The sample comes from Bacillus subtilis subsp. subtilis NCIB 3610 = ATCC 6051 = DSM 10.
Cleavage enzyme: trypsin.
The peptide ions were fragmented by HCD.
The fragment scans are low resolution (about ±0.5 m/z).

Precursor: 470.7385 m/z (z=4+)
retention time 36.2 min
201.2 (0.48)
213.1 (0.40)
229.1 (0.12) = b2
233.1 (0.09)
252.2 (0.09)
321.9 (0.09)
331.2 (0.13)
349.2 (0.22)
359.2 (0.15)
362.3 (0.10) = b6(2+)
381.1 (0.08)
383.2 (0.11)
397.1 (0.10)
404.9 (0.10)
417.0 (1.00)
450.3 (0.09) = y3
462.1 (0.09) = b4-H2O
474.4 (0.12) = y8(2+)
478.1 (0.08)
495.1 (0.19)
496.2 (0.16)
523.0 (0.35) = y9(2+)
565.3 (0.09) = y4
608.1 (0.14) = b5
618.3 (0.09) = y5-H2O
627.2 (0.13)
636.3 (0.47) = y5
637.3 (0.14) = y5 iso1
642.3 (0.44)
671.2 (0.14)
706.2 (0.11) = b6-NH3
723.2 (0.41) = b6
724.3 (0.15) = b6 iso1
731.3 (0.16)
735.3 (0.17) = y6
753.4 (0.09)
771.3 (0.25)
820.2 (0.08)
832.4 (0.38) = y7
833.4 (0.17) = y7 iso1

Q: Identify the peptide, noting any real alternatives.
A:
#1 DLNHQDLPDPVADRFK (99%)